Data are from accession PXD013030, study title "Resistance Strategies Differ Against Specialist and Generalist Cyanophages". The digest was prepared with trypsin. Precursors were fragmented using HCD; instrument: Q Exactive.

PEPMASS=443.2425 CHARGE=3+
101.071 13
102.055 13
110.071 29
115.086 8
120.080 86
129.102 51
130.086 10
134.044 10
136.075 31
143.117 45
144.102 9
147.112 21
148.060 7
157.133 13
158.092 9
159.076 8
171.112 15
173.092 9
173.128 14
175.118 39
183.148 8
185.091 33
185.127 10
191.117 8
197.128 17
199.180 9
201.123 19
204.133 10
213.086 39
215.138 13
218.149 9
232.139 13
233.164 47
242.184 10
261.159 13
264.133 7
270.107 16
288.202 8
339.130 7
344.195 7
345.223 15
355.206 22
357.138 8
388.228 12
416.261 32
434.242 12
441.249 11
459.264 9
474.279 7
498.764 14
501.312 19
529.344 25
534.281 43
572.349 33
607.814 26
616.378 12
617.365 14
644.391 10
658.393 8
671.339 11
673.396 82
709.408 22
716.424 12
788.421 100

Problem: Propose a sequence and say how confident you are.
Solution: IFADATHAIAAAR
Certainty: 0.99

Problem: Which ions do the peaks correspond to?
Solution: F immonium (120.080); a2 (233.164); y11^2+ (534.281); y1 (175.118); y6 (572.349); H immonium (110.071); y12^2+ (607.814); y7^2+ (355.206); y7 (709.408); y5 (501.312); y10^2+ (498.764); b2 (261.159); y4 (388.228); y9^2+ (441.249); y1-17 (158.092)